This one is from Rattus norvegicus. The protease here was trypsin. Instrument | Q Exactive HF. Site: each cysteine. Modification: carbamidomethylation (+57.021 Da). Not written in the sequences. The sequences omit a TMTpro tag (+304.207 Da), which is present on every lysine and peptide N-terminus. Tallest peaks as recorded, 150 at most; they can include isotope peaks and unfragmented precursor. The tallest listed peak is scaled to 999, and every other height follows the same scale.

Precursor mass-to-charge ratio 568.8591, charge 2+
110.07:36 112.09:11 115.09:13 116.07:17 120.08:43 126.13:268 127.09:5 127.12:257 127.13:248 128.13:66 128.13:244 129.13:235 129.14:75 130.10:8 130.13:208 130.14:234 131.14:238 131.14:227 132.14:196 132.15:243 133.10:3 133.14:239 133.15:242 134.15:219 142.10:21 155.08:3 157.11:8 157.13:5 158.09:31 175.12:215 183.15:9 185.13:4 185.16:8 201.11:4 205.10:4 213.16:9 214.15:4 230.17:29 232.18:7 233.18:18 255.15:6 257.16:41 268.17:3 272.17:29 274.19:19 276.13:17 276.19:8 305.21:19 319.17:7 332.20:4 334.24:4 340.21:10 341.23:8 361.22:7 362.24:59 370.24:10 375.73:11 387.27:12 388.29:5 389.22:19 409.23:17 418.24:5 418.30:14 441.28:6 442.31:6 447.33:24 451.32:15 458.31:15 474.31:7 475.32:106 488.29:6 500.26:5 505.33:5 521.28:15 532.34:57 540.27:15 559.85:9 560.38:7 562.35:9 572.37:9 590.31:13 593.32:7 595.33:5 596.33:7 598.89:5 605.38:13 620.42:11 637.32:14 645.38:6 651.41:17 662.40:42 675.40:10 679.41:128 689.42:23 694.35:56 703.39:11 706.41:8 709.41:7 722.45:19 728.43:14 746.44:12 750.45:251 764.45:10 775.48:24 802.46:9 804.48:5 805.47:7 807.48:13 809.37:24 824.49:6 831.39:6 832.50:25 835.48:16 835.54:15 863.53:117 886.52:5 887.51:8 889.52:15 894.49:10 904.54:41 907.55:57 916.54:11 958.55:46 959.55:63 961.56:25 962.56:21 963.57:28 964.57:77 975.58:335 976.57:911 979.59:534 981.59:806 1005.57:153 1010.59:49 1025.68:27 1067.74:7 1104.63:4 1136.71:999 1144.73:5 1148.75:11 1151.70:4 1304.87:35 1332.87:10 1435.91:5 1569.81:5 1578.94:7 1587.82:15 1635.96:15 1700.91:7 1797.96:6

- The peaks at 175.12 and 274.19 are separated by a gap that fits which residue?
  The match is valine (V): gap 99.07, residue mass 99.07.

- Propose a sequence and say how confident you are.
  1) GIGFAIVR	firm

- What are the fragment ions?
  175.12: y1
274.19: y2
387.27: y3
458.31: y4
605.38: y5
662.40: y6
775.48: y7
362.24: b1
475.32: b2
532.34: b3
679.41: b4
750.45: b5
863.53: b6
157.11: y1-H2O
158.09: y1-NH3
257.16: y2-NH3
370.24: y3-NH3
441.28: y4-NH3
645.38: y6-NH3
334.24: a1
447.33: a2
651.41: a4
722.45: a5
835.54: a6
559.85: parent-H2O 2+
1136.71: parent
112.09: imm R-NH3
120.08: imm F
305.21: intact tag
126.13: tag reporter
127.12: tag reporter
127.13: tag reporter
128.13: tag reporter
128.13: tag reporter
129.13: tag reporter
129.14: tag reporter
130.13: tag reporter
130.14: tag reporter
131.14: tag reporter
131.14: tag reporter
132.14: tag reporter
132.15: tag reporter
133.14: tag reporter
133.15: tag reporter
134.15: tag reporter

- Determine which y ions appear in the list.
  y1, y2, y3, y4, y5, y6 and y7.

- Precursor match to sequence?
  With a calculated m/z of 568.8592, the error comes to -0.2 ppm.

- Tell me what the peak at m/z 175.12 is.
  The signal at m/z 175.12 is annotated y1: the last residue (R), charge 1+.